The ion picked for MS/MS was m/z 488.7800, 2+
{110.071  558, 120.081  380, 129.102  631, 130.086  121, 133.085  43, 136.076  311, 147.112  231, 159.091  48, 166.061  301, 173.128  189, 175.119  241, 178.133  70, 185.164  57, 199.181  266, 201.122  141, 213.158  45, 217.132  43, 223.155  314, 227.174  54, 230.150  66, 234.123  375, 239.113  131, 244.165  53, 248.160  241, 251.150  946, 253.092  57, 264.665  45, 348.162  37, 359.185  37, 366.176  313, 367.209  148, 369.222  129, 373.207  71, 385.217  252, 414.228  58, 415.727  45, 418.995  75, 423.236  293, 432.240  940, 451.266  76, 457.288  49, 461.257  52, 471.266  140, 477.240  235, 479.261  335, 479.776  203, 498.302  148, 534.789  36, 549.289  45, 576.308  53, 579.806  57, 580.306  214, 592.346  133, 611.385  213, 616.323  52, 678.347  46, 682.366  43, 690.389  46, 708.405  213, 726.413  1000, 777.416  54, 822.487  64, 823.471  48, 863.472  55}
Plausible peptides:
1) LHDIIHTK (99%)
Mods: none
Elemental formula: C44H73N13O12
Theoretical neutral mass: 975.5502 Da
Error: -4.8 ppm
Matched intensity: 67%
Bonds covered: 7 of 7
Precursor neutral mass: 975.545 Da
Order not shown by the fragments: none
Peak identities: 147.11 -> y1, 248.16 -> y2, 385.22 -> y3, 498.30 -> y4, 611.39 -> y5, 726.41 -> y6, 863.47 -> y7, 432.24 -> y7++, 251.15 -> b2, 366.18 -> b3, 479.26 -> b4, 592.35 -> b5, 415.73 -> b7++, 129.10 -> y1-H2O, 130.09 -> y1-NH3, 230.15 -> y2-H2O, 367.21 -> y3-H2O, 708.41 -> y6-H2O, 423.24 -> y7-H2O++, 348.16 -> b3-H2O, 223.16 -> a2, 451.27 -> a4, 479.78 -> p-H2O++, 199.18 -> int II-CO, 227.17 -> int II, 239.11 -> int HT, 253.09 -> int HD, 110.07 -> Imm-H

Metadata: This one is from Homo sapiens. Precursor fragmentation: HCD.